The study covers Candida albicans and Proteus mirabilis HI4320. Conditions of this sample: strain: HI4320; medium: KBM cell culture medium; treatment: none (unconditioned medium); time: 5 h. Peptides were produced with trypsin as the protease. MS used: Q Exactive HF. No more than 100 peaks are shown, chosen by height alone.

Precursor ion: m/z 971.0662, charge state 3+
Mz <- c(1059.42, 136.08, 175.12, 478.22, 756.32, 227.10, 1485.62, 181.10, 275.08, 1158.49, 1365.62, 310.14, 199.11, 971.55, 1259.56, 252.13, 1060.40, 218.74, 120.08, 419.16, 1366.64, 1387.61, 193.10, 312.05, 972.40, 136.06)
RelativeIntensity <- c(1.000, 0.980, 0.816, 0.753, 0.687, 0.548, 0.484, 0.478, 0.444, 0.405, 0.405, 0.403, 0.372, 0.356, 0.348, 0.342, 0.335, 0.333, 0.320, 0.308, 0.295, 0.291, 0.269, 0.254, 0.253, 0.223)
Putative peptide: EDGYETIMVNC[+57.0215]NPETVSTDYDTSDR, 0.90
Mods: carbamidomethylation on C11 | Monoisotopic mass: 2910.1808 Da | Bond coverage: 6 of 24 | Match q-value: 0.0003 | Order not shown by the fragments: E1-N12, P13-T15, S17-D19, Y20-D21, T22-D24
Peak assignments:
ion	m/z
imm. Y	136.08
y1	175.12
PE-28 internal	199.11
PE internal	227.10
NC[+57.0215] internal	275.08
y4	478.22
y6	756.32
y9	1059.42
y10	1158.49
y13	1485.62